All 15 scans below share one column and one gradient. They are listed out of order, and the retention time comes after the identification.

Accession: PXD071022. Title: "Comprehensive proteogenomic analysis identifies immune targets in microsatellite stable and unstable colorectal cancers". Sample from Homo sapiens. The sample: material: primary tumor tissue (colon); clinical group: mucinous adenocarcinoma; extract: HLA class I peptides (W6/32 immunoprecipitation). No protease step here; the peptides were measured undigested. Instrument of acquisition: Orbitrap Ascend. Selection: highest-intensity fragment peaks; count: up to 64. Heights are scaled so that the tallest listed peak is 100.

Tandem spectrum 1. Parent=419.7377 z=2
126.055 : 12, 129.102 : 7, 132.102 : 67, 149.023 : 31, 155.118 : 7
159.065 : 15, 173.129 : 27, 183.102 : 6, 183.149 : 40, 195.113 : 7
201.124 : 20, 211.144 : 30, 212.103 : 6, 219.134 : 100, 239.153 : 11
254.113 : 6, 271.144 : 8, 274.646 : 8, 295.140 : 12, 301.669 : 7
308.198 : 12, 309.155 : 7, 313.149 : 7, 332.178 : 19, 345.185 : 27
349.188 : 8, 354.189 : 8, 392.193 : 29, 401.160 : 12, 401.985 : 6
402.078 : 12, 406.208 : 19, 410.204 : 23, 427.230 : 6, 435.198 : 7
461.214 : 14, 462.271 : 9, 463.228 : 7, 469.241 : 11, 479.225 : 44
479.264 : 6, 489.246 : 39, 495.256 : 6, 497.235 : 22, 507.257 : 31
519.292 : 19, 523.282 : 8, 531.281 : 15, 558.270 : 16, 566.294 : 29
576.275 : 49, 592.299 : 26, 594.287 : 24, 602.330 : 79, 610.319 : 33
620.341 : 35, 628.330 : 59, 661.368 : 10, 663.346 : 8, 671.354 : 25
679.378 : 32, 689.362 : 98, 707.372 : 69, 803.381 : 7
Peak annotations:
| m/z | ion |
|---|---|
| 132.102 | y1 |
| 183.149 | a2 |
| 195.113 | internal-PP |
| 201.124 | y2-H2O |
| 211.144 | b2 |
| 212.103 | internal-PGG |
| 219.134 | y2 |
| 308.198 | b3 |
| 309.155 | internal-PPGG |
| 313.149 | internal-PGGT |
| 349.188 | internal-PPPG |
| 406.208 | internal-PPPGG |
| 410.204 | internal-PPGGT |
| 462.271 | b5 |
| 497.235 | internal-PPGGTS |
| 507.257 | internal-PPPGGT |
| 519.292 | b6 |
| 531.281 | y6 |
| 602.330 | b7-H2O |
| 610.319 | y7-H2O |
| 620.341 | b7 |
| 628.330 | y7 |
| 679.378 | a8 |
| 689.362 | b8-H2O |
| 707.372 | b8 |
What it could be:
#1 IPPPGGTSL (90%)
#2 PIPPGGTSL (5%)
The order of two neighbouring residues is in doubt.
tR = 52.6 min

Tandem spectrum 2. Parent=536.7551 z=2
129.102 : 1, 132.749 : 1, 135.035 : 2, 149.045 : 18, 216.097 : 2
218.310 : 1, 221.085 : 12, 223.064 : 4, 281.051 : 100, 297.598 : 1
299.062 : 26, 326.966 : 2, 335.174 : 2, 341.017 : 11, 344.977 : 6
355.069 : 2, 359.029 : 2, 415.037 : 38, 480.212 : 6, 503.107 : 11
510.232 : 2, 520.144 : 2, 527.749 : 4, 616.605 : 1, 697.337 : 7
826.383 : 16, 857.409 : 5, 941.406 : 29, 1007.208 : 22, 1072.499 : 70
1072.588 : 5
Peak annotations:
| m/z | ion |
|---|---|
| 216.097 | b2 |
| 527.749 | parent-H2O++ |
| 697.337 | b6 |
| 826.383 | b7 |
| 857.409 | y7 |
| 941.406 | b8 |
| 1072.499 | parent |
What it could be:
#1 SQSRTHEDL (99%)
tR = 14.6 min

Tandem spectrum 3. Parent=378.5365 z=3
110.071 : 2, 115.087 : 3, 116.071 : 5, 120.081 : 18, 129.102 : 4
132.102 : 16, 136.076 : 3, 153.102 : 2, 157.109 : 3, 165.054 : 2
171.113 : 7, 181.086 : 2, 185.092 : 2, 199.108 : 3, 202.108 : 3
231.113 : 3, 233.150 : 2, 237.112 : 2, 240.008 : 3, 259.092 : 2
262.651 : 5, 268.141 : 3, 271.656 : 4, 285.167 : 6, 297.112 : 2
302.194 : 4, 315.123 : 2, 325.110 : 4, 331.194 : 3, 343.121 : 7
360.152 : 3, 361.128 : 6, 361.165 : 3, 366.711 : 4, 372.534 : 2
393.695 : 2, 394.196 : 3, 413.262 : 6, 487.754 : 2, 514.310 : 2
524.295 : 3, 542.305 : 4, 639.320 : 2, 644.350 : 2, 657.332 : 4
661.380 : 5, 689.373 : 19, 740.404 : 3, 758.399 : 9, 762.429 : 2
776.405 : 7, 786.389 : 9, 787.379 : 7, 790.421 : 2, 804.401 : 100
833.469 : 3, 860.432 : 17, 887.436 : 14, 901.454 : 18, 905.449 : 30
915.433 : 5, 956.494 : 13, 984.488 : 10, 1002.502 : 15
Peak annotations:
| m/z | ion |
|---|---|
| 120.081 | Imm-F |
| 132.102 | y1 |
| 171.113 | internal-PT-CO |
| 199.108 | internal-PT |
| 233.150 | y2 |
| 262.651 | b4-H2O++ |
| 268.141 | b2-NH3 |
| 271.656 | b4++ |
| 285.167 | b2 |
| 372.534 | parent-H2O+++ |
| 393.695 | b6-H2O++ |
| 413.262 | b3 |
| 514.310 | a4 |
| 524.295 | b4-H2O |
| 542.305 | b4 |
| 661.380 | a5 |
| 689.373 | b5 |
| 776.405 | a6 |
| 786.389 | b6-H2O |
| 787.379 | b6-NH3 |
| 804.401 | b6 |
| 901.454 | b7 |
| 984.488 | b8-H2O |
| 1002.502 | b8 |
What it could be:
#1 RQKEFDPTI (99%)
tR = 49.3 min

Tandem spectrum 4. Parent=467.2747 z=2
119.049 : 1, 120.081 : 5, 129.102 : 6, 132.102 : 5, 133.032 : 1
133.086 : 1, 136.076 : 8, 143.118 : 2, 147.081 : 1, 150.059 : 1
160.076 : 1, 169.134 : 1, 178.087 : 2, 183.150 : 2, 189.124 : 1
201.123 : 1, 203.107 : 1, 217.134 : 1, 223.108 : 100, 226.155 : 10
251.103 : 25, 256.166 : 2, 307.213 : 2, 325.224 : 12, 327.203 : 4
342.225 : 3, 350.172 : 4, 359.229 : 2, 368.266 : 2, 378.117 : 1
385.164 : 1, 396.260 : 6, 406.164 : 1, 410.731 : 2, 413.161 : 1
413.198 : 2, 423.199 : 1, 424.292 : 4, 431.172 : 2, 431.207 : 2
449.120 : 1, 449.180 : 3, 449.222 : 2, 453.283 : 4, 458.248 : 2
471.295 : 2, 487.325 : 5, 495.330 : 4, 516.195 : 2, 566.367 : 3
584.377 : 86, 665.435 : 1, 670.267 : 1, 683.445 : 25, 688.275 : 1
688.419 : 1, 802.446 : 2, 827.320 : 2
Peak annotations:
| m/z | ion |
|---|---|
| 132.102 | y1 |
| 136.076 | Imm-Y |
| 189.124 | y2 |
| 223.108 | a2 |
| 226.155 | internal-PK |
| 251.103 | b2 |
| 325.224 | internal-VPK |
| 342.225 | y7++ |
| 350.172 | b3 |
| 359.229 | y4 |
| 396.260 | internal-PKVA |
| 424.292 | internal-VPKV |
| 453.283 | internal-PKVAG |
| 487.325 | y5 |
| 584.377 | y6 |
| 683.445 | y7 |
| 802.446 | b8 |
What it could be:
#1 SYVPKVAGL (99%)
tR = 72.2 min

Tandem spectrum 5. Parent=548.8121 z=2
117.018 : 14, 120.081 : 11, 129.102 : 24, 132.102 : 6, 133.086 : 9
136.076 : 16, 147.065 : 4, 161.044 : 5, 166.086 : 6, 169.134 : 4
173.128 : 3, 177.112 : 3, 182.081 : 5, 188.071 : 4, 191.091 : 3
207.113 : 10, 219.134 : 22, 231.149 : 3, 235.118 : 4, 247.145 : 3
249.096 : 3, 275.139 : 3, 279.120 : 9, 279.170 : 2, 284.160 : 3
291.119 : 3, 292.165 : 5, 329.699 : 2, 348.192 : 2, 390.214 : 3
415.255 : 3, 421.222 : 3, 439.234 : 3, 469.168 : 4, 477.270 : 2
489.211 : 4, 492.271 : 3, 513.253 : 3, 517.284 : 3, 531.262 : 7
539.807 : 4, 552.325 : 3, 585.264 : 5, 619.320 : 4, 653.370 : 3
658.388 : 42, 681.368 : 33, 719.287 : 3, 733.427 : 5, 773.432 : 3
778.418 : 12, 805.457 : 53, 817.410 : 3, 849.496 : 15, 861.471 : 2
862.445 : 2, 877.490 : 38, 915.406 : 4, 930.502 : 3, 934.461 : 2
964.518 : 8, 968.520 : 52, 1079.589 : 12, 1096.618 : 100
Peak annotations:
| m/z | ion |
|---|---|
| 120.081 | Imm-F |
| 132.102 | y1 |
| 136.076 | Imm-Y |
| 219.134 | y2 |
| 275.139 | b2-NH3 |
| 292.165 | b2 |
| 329.699 | y6++ |
| 390.214 | b6++ |
| 421.222 | b3-H2O |
| 439.234 | b3 |
| 539.807 | parent-H2O++ |
| 658.388 | y6 |
| 805.457 | y7 |
| 968.520 | y8 |
| 1096.618 | parent |
What it could be:
#1 KYFPSRVSI (99%)
tR = 62.4 min

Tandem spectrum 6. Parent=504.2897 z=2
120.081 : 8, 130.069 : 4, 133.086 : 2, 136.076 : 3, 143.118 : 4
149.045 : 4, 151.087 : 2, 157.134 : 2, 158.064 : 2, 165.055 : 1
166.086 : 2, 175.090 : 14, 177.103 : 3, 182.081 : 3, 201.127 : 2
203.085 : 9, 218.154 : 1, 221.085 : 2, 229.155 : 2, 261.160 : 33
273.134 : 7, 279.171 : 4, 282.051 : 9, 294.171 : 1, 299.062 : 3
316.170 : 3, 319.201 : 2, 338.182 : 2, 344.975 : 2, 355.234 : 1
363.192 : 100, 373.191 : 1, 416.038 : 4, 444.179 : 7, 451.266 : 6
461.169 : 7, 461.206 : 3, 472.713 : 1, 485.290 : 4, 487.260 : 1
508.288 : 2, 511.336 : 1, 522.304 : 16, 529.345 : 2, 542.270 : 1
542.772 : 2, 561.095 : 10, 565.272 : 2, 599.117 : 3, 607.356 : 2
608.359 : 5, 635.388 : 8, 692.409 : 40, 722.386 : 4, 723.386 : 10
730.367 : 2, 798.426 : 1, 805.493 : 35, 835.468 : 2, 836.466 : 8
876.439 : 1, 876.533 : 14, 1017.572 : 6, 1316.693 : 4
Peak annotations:
| m/z | ion |
|---|---|
| 136.076 | Imm-Y |
| 175.090 | a2 |
| 182.081 | y1 |
| 203.085 | b2 |
| 316.170 | b3 |
| 338.182 | y2 |
| 355.234 | internal-ALGL |
| 373.191 | b4 |
| 451.266 | y3 |
| 522.304 | y4 |
| 635.388 | y5 |
| 692.409 | y6 |
| 805.493 | y7 |
| 876.533 | y8 |
What it could be:
#1 MALGLALRY (99%)
Looks chimeric with: GLLDVGLRY, 2+, precursor 503.29. Ions: y4 508.288, y5 607.356, y6 722.386, y7 835.468
tR = 95.4 min

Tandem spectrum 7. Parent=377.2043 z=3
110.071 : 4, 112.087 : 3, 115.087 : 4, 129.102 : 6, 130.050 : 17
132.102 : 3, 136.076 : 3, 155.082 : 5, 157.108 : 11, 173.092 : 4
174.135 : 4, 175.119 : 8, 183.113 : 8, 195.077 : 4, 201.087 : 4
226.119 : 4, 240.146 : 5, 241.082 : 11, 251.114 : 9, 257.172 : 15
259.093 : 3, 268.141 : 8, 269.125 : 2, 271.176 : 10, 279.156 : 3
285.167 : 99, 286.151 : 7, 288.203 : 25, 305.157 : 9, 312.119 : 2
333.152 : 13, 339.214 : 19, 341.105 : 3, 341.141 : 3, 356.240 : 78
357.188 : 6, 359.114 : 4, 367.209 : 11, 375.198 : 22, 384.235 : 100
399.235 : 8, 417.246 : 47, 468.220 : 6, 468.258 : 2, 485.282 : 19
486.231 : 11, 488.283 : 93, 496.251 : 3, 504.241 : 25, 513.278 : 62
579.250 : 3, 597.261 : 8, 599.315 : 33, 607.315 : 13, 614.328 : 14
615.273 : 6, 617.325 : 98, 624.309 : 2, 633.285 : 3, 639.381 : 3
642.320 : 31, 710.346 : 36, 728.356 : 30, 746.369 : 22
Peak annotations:
| m/z | ion |
|---|---|
| 112.087 | Imm-R-NH3 |
| 132.102 | y1 |
| 173.092 | internal-EA-CO |
| 201.087 | internal-EA |
| 241.082 | internal-EE-H2O |
| 257.172 | a2 |
| 259.093 | internal-EE |
| 268.141 | b2-NH3 |
| 271.176 | y2-NH3 |
| 285.167 | b2 |
| 286.151 | internal-ER |
| 288.203 | y2 |
| 356.240 | a3 |
| 357.188 | internal-AER |
| 367.209 | b3-NH3 |
| 384.235 | b3 |
| 399.235 | y3-H2O |
| 417.246 | y3 |
| 485.282 | a4 |
| 486.231 | internal-EAER |
| 488.283 | y4 |
| 496.251 | b4-NH3 |
| 513.278 | b4 |
| 599.315 | y5-H2O |
| 614.328 | a5 |
| 617.325 | y5 |
| 624.309 | b5-H2O |
| 642.320 | b5 |
| 728.356 | y6-H2O |
| 746.369 | y6 |
What it could be:
#1 RQVEEAERL (99%)
tR = 30.0 min

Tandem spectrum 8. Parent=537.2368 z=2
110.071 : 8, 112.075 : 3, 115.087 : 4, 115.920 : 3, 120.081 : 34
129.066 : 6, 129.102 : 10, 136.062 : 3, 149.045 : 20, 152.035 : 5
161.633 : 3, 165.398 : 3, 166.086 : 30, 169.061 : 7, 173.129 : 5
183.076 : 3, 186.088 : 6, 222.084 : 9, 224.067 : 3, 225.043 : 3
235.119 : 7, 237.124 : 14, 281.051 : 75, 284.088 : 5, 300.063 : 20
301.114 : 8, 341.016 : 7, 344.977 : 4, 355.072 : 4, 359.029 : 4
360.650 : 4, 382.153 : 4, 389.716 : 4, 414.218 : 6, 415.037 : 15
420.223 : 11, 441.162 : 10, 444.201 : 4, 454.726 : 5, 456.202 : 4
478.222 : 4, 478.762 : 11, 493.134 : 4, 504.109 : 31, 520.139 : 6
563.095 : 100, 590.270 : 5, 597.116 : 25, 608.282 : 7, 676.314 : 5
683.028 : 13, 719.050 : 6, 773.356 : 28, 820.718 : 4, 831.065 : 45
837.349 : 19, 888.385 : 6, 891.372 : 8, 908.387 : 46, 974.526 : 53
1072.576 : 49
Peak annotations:
| m/z | ion |
|---|---|
| 110.071 | Imm-H |
| 120.081 | Imm-F |
| 166.086 | y1 |
| 169.061 | b2-NH3 |
| 186.088 | b2 |
| 237.124 | y2 |
| 284.088 | b3-NH3 |
| 301.114 | b3 |
| 608.282 | internal-PHSSQA |
| 773.356 | y7 |
| 837.349 | b8 |
| 888.385 | y8 |
| 908.387 | b9 |
What it could be:
#1 GQDPHSSQAF (99%)
tR = 26.9 min

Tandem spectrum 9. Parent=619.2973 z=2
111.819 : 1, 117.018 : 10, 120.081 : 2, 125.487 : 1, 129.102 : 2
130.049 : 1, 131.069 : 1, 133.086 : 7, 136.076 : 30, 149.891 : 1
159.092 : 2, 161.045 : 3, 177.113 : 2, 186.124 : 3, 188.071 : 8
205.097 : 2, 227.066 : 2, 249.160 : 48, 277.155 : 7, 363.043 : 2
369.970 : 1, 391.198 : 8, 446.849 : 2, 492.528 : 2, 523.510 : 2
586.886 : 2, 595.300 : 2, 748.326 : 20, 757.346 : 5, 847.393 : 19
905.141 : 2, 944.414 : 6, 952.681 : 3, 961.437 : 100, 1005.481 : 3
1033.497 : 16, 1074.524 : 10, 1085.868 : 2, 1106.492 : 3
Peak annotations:
| m/z | ion |
|---|---|
| 136.076 | Imm-Y |
| 159.092 | Imm-W |
| 205.097 | y1 |
| 249.160 | a2 |
| 277.155 | b2 |
| 391.198 | b3 |
| 748.326 | y5 |
| 847.393 | y6 |
| 944.414 | y7-NH3 |
| 961.437 | y7 |
| 1033.497 | b8 |
| 1074.524 | y8 |
What it could be:
#1 YINVEREEW (99%)
tR = 74.1 min

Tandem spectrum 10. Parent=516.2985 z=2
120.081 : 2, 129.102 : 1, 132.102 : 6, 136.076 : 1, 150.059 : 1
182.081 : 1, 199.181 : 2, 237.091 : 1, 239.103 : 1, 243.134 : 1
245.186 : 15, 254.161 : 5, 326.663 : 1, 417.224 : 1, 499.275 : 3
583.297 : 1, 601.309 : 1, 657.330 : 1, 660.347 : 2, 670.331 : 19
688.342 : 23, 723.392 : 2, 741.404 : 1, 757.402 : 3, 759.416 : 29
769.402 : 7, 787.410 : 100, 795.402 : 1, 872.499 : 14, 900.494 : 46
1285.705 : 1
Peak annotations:
| m/z | ion |
|---|---|
| 132.102 | y1 |
| 136.076 | Imm-Y |
| 245.186 | y2 |
| 254.161 | b2 |
| 417.224 | b3 |
| 583.297 | b5-H2O |
| 601.309 | b5 |
| 660.347 | a6 |
| 670.331 | b6-H2O |
| 688.342 | b6 |
| 759.416 | a7 |
| 769.402 | b7-H2O |
| 787.410 | b7 |
| 872.499 | a8 |
| 900.494 | b8 |
What it could be:
#1 RPYPSSVLI (99%)
tR = 73.2 min

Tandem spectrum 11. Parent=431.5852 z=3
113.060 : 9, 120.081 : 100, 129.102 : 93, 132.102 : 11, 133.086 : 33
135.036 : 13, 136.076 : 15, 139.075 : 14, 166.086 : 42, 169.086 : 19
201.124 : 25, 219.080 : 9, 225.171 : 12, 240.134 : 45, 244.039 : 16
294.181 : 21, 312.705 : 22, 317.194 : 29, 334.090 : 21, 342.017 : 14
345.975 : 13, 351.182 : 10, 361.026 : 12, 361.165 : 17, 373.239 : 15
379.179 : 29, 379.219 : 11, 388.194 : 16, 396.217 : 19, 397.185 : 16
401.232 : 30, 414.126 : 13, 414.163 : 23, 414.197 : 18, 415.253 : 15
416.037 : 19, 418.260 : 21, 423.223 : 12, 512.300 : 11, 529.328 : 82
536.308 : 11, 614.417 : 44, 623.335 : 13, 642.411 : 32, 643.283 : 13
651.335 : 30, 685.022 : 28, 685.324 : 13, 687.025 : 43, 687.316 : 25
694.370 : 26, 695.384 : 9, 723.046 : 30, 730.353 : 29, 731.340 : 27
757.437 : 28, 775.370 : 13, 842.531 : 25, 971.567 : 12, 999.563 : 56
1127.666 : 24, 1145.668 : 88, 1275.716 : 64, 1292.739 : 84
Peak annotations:
| m/z | ion |
|---|---|
| 120.081 | Imm-F |
| 166.086 | y1 |
| 294.181 | y2 |
| 312.705 | b5-H2O++ |
| 373.239 | a3 |
| 379.219 | b6++ |
| 401.232 | b3 |
| 423.223 | y3 |
| 512.300 | b4-NH3 |
| 529.328 | b4 |
| 536.308 | y4 |
| 614.417 | a5 |
| 642.411 | b5 |
| 651.335 | y5 |
| 757.437 | b6 |
| 971.567 | a8 |
| 999.563 | b8 |
| 1127.666 | b9 |
| 1292.739 | parent |
What it could be:
#1 RIMKIDIEKF (99%)
tR = 75.5 min

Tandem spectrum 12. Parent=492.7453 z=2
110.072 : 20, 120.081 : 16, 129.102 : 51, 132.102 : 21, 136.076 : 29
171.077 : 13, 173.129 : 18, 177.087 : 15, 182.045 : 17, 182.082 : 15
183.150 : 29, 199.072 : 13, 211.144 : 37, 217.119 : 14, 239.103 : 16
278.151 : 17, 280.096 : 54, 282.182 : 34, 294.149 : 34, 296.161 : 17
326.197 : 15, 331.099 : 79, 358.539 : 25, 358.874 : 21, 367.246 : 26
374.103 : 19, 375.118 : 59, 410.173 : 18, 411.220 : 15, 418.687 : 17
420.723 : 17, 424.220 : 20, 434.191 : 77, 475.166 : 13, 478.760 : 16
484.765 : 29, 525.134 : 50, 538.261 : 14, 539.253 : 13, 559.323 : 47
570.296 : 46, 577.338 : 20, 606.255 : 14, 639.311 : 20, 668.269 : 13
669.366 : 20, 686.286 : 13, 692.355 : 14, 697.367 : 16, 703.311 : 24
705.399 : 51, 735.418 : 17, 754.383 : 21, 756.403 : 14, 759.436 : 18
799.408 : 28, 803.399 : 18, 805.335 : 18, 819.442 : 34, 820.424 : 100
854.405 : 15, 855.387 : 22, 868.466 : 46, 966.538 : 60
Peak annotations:
| m/z | ion |
|---|---|
| 183.150 | a2 |
| 211.144 | b2 |
| 278.151 | internal-PPT-H2O |
| 280.096 | y2 |
| 282.182 | b3 |
| 296.161 | internal-PPT |
| 424.220 | internal-PPTQ |
| 538.261 | internal-PPTQN |
| 559.323 | b6-H2O |
| 577.338 | b6 |
| 606.255 | y5 |
| 639.311 | y6-CH4SO |
| 686.286 | y6-NH3 |
| 703.311 | y6 |
| 705.399 | b7 |
| 819.442 | b8 |
What it could be:
#1 LPAPPTQNM[Oxidation] (99%)
tR = 38.3 min

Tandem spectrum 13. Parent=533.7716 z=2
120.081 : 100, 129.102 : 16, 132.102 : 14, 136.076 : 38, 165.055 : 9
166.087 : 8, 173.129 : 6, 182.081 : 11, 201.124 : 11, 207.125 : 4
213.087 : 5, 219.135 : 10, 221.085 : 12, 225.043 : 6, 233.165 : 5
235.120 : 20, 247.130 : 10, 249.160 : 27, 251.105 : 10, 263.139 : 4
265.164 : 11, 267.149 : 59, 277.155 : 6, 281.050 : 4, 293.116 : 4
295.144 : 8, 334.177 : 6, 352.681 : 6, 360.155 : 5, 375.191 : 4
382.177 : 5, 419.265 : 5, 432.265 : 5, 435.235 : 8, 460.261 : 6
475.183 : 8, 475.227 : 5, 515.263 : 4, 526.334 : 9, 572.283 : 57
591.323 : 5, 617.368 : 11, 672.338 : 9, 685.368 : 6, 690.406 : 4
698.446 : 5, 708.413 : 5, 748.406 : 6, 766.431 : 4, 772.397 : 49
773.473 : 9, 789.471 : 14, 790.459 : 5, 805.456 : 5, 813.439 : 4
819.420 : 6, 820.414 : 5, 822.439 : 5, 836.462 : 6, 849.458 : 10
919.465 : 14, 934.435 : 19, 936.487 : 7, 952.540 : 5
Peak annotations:
| m/z | ion |
|---|---|
| 120.081 | Imm-F |
| 136.076 | Imm-Y |
| 173.129 | internal-SL-CO |
| 182.081 | y1 |
| 201.124 | internal-SL |
| 207.125 | internal-PH-CO |
| 235.120 | internal-PH |
| 267.149 | a2 |
| 295.144 | b2 |
| 382.177 | b3 |
| 435.235 | internal-SLPH |
| 475.227 | y4 |
| 572.283 | y5 |
| 685.368 | y6 |
| 772.397 | y7 |
| 919.465 | y8 |
What it could be:
#1 FFSLPHVGY (99%)
Looks chimeric with: KVFELMTSL, 2+, precursor 534.29. Ions: y1 132.102, y2 219.135, b5 617.368, b6 748.406, b7 849.458, b8 936.487
tR = 101.4 min

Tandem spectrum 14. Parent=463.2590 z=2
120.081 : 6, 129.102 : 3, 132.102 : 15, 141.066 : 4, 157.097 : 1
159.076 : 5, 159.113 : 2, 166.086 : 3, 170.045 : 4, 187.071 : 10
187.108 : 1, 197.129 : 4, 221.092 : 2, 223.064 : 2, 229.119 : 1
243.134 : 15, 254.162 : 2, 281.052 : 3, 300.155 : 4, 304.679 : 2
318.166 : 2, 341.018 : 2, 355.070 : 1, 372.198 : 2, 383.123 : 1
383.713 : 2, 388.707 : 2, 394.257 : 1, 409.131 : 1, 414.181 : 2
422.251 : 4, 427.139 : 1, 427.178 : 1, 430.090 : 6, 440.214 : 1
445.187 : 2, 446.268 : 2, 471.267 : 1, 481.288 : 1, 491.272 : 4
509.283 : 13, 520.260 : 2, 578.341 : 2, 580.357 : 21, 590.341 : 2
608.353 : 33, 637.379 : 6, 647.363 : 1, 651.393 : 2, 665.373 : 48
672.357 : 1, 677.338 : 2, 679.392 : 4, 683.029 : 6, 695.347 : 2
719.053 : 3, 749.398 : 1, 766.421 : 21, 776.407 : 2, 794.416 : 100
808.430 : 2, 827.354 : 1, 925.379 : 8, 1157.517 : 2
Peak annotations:
| m/z | ion |
|---|---|
| 129.102 | internal-VG-CO |
| 132.102 | y1 |
| 141.066 | internal-AS-H2O |
| 157.097 | internal-VG |
| 159.076 | internal-AS |
| 159.113 | internal-SV-CO |
| 187.071 | internal-GE |
| 187.108 | internal-SV |
| 243.134 | y2-H2O |
| 254.162 | b2 |
| 300.155 | y3-H2O |
| 304.679 | b6++ |
| 318.166 | y3 |
| 388.707 | b8-H2O++ |
| 394.257 | a4 |
| 422.251 | b4 |
| 481.288 | a5 |
| 491.272 | b5-H2O |
| 509.283 | b5 |
| 580.357 | a6 |
| 590.341 | b6-H2O |
| 608.353 | b6 |
| 637.379 | a7 |
| 647.363 | b7-H2O |
| 665.373 | b7 |
| 672.357 | y7 |
| 766.421 | a8 |
| 776.407 | b8-H2O |
| 794.416 | b8 |
What it could be:
#1 RPPASVGEL (99%)
tR = 48.0 min

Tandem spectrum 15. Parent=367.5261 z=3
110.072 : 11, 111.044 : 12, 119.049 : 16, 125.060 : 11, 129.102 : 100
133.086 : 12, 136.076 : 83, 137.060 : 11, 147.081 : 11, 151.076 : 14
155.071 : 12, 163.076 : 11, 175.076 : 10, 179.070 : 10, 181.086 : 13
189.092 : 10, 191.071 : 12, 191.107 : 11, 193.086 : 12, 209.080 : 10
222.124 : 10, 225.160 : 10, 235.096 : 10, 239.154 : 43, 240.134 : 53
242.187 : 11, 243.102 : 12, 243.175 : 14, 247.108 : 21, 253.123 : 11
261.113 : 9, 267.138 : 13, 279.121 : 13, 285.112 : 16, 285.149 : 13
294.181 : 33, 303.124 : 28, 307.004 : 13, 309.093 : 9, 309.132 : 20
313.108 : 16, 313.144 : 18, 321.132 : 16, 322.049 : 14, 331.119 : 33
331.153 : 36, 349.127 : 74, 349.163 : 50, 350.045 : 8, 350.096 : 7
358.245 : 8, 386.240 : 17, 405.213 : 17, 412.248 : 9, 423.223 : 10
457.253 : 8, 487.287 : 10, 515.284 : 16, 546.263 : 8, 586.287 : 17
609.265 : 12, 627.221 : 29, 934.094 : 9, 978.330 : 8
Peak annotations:
| m/z | ion |
|---|---|
| 136.076 | Imm-Y |
| 225.160 | b2-NH3 |
| 242.187 | b2 |
| 294.181 | y2 |
| 349.163 | y5-H2O++ |
| 358.245 | a4 |
| 386.240 | b4 |
| 405.213 | y3-H2O |
| 423.223 | y3 |
| 487.287 | a5 |
| 515.284 | b5 |
| 586.287 | y4 |
What it could be:
#1 KLSGEYEKF (99%)
tR = 46.6 min